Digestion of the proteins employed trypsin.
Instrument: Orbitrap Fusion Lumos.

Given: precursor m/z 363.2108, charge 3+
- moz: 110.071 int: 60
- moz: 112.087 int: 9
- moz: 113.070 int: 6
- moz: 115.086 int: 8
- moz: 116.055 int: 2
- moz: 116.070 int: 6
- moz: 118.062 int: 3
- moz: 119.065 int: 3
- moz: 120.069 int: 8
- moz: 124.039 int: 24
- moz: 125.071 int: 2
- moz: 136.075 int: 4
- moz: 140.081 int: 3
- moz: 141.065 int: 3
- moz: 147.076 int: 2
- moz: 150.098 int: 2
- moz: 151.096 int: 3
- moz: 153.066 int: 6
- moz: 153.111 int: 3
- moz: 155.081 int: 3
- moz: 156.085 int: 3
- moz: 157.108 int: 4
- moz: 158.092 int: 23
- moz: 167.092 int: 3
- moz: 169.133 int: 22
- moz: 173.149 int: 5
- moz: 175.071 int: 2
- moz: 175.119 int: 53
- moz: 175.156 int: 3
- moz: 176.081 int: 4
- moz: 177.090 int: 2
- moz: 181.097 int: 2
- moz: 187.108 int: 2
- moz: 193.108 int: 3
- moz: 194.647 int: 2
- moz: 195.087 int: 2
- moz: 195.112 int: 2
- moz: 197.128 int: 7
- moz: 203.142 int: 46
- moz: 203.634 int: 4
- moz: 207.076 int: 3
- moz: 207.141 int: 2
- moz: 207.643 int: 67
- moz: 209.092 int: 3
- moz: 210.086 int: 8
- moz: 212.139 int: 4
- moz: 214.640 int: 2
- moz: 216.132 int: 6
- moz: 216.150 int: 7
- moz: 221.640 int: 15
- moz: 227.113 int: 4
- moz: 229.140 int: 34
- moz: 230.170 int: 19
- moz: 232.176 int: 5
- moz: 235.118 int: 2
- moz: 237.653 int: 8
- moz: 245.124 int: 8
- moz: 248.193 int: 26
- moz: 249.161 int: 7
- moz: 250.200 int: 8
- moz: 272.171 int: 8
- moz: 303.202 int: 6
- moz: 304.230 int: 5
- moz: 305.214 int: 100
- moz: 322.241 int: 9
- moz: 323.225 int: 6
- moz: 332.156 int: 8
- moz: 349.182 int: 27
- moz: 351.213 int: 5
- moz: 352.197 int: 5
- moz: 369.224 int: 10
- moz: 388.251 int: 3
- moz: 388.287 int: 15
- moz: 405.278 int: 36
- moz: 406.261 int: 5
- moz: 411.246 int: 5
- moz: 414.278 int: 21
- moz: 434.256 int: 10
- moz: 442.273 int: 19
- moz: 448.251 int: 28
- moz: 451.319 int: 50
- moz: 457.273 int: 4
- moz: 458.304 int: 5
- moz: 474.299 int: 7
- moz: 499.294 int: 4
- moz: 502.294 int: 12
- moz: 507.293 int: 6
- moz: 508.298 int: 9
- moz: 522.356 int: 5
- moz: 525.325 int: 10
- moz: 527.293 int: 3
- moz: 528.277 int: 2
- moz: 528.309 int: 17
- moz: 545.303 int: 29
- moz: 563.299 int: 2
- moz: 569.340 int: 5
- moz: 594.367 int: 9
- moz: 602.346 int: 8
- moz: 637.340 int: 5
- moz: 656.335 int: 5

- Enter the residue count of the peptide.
  The peptide has 7 residues.

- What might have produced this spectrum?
  (+304.21)-HTPVSSR (highly likely)

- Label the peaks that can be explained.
  110.07 [Imm-H] | 112.09 [Imm-R-NH3] | 157.11 [y1-H2O] | 158.09 [y1-NH3] | 175.12 [y1] | 221.64 [b1++] | 245.12 [y2-NH3] | 305.21 [cleaved tag] | 332.16 [y3-NH3] | 349.18 [y3] | 414.28 [a1] | 442.27 [b1] | 448.25 [y4] | 527.29 [y5-H2O] | 528.28 [y5-NH3] | 545.30 [y5]

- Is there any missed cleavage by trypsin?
  The peptide contains none.

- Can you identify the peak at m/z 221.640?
  That's b1++ at m/z 221.640, in other words the first residue (H), charge 2+.